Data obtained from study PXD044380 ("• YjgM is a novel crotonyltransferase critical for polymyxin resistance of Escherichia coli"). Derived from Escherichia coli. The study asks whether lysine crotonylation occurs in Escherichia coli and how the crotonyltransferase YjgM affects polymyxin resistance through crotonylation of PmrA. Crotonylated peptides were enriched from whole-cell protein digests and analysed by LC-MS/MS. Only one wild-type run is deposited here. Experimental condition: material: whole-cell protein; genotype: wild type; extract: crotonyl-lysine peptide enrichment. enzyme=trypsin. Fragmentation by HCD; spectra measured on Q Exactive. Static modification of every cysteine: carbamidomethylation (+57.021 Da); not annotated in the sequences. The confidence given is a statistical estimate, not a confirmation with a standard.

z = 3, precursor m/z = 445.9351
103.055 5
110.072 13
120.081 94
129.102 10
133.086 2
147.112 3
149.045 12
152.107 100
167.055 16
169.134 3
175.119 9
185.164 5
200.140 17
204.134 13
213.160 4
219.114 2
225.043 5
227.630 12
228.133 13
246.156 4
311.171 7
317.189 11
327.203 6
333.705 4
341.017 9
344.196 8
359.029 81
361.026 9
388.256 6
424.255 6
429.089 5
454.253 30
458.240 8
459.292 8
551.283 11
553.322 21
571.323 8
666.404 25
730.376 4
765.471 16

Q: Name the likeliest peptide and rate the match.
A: FK(+68.03)NLVLVHAAR 0.99

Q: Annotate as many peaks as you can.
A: y1 +R 175.119, y2 +A 246.156, y3 +A 317.189, y4 +H 454.253, y4++ 227.630, y5 +V 553.322, y6 +L 666.404, y6++ 333.705, y7 +V 765.471, b2 +FK(+68.03) 344.196, b3 +N 458.240, b4 +L 571.323, y4-NH3++ 219.114, int. LV-CO 185.164, int. NL-CO 200.140, int. LV 213.160, int. NL 228.133, int. K(+68.03)N 311.171, int. NLV 327.203, int. K(+68.03)NL 424.255, Imm-H 110.072, Imm-F 120.081

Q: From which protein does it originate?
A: Flavodoxin/ferredoxin--NADP reductase (fpr, P28861), residues 134 to 144.

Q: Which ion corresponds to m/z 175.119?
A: The m/z 175.119 peak is y1, meaning the last residue (R), charge 1+.